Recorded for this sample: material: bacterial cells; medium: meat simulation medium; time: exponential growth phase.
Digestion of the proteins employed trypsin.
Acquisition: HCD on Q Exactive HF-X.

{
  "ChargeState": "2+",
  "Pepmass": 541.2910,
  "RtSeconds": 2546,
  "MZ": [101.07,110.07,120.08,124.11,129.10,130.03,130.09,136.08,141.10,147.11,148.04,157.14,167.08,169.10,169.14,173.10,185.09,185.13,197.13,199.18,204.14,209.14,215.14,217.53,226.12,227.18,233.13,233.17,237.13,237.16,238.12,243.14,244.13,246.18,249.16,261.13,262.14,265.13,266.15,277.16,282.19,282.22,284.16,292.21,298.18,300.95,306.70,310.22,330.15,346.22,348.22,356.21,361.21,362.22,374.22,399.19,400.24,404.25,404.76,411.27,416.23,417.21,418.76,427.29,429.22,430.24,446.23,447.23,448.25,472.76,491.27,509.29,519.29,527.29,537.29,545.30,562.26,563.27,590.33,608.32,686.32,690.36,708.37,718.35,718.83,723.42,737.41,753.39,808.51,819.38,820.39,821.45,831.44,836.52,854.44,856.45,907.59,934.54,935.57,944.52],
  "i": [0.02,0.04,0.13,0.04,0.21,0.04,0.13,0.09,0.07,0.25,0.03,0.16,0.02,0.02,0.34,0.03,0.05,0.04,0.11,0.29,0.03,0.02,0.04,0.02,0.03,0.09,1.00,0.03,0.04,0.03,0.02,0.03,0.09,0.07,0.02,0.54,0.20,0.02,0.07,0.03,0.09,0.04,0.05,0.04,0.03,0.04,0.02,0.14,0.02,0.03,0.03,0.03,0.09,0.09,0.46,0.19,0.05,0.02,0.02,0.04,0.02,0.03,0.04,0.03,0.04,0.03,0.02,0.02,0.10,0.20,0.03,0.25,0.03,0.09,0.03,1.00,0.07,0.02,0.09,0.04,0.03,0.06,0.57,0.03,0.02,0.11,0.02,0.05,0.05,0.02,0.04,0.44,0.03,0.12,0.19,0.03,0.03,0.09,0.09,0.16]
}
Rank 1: M[+15.9949]LLYPSVDK
Confidence: very high, 99%
PTMs: oxidation on M1 | Theoretical neutral mass: 1080.5525 Da | Mass error: +13.8 ppm | Intensity explained: 64% | Bond coverage: 8 of 8 | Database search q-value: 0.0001 | From protein: DNA-directed RNA polymerase subunit omega (rpoZ, A0AB35FXF4) | Observed mass: 1080.567 Da | Stretches of unproven order: none
Annotated peaks: 147.11 = y1 +K; 262.14 = y2 +D; 361.21 = y3 +V; 448.25 = y4 +S; 545.30 = y5 +P; 708.37 = y6 +Y; 821.45 = y7 +L; 934.54 = y8 +L; 261.13 = b2 +M[+15.9949]L; 374.22 = b3 +L; 129.10 = y1-H2O; 130.09 = y1-NH3; 244.13 = y2-H2O; 430.24 = y4-H2O; 527.29 = y5-H2O; 690.36 = y6-H2O; 197.13 = b2-CH4SO; 310.22 = b3-CH4SO; 356.21 = b3-H2O; 233.13 = a2; 346.22 = a3; 509.29 = prec-CH4SO++; 167.08 = int PS-H2O; 185.09 = int PS; 199.18 = int LL-CO; 227.18 = int LL; 249.16 = int LY-CO; 277.16 = int LY; 399.19 = int PSVD; 447.23 = int YPSV; 136.08 = imm. Y